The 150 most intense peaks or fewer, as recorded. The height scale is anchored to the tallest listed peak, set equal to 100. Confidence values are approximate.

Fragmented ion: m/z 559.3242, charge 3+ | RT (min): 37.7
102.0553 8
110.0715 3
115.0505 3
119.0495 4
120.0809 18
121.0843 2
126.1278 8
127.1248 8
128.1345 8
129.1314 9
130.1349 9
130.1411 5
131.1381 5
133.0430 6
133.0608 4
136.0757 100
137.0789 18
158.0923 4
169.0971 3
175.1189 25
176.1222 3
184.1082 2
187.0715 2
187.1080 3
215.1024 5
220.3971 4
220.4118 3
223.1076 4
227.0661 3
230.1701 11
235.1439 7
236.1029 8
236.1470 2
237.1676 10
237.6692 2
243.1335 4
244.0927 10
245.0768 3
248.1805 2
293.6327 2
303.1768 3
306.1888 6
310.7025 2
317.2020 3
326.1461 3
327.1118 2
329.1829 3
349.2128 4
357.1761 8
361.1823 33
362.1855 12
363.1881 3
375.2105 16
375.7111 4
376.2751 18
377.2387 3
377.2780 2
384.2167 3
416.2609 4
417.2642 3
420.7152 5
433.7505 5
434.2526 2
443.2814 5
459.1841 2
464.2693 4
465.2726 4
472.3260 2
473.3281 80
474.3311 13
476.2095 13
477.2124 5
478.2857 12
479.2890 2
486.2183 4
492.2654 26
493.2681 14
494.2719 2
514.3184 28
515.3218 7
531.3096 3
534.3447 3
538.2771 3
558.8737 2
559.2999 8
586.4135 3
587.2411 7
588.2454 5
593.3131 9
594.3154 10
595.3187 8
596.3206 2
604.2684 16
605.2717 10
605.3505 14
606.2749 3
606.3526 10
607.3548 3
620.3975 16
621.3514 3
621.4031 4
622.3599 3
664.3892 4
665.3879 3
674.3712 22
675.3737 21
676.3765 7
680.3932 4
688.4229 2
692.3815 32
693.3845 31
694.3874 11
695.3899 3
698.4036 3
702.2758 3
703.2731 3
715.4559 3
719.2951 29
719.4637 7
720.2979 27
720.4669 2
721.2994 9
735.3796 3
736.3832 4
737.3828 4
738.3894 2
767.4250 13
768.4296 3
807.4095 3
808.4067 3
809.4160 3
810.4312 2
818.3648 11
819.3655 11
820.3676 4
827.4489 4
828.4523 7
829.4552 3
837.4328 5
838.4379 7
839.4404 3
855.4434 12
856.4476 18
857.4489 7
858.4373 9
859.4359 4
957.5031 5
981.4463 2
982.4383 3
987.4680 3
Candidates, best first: {"(tmt)-AAAAPSC(cam)VVFPK(tmt)": "99%"}
Mods: a TMT 6/10/11-plex tag on the N-terminus, carbamidomethylation on C7 and a TMT 6/10/11-plex tag on K12 | Elemental formula: C71[13C]8H128N16[15N]2O19S | Monoisotopic mass: 1674.9533 Da | Mass error: -1.5 ppm | Share of listed intensity explained: 25% | Bond coverage: 8 of 11 | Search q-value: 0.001 | Source protein: DegT/DnrJ/EryC1/StrS family aminotransferase (E8L03_14870, A0ABX6NJ23) | Species: Oceanidesulfovibrio marinus | Cleavage: one end was not made by the enzyme | Residues the ladder does not order: A1-A3, P5-S6
Explained peaks:
- 376.2751: y1
- 473.3281: y2
- 237.1676: y2++
- 620.3975: y3
- 310.7025: y3++
- 719.4637: y4
- 443.2814: b3
- 514.3184: b4
- 698.4036: b6
- 858.4373: b7
- 957.5031: b8
- 680.3932: b6-H2O
- 120.0809: immonium F
- 133.0430: immonium C(cam)
- 230.1701: whole tag
- 126.1278: tag reporter
- 127.1248: tag reporter
- 128.1345: tag reporter
- 129.1314: tag reporter
- 130.1349: tag reporter
- 130.1411: tag reporter
- 131.1381: tag reporter
- 121.0843: immonium F 13C
- 237.6692: y2++ 13C
- 377.2780: y1 13C
- 474.3311: y2 13C
- 515.3218: b4 13C
- 621.4031: y3 13C
- 720.4669: y4 13C
- 859.4359: b7 13C

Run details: The sample derives from Oceanidesulfovibrio marinus. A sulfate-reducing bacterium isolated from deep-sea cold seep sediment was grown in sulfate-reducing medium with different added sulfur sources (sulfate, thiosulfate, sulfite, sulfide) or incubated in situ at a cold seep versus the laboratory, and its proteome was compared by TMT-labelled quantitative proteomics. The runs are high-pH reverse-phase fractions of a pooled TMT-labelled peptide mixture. Sample details: run type: fraction series; strain: CS1; material: cells. For digestion, trypsin was used. Measured on Q Exactive Plus (HCD).